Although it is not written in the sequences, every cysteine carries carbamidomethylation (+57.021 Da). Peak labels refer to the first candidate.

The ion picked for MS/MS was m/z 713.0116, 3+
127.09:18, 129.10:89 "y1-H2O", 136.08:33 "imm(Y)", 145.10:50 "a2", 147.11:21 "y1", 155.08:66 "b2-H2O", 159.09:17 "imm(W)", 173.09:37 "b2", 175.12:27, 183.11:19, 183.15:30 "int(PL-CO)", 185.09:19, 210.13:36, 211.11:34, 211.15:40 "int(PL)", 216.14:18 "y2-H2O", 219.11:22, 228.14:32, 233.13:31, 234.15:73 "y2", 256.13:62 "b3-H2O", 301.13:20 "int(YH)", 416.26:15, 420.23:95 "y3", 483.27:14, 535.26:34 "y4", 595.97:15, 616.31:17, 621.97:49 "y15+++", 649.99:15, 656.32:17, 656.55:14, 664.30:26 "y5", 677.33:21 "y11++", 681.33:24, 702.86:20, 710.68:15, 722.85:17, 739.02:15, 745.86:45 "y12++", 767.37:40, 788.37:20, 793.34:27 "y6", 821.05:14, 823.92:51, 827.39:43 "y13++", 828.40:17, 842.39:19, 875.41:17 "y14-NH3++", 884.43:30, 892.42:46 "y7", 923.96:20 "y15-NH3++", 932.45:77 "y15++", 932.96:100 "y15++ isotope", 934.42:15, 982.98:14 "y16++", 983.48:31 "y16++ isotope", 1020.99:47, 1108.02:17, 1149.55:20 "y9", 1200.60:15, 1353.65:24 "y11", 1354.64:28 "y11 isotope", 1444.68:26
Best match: ATTPLYHGFKEVEEN(deam)WSK 0.99
Share of listed intensity explained: 63%; Bond coverage: 13 of 17; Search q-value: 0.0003

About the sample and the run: Digestion was done with trypsin. Acquisition: HCD on Orbitrap Exploris 480.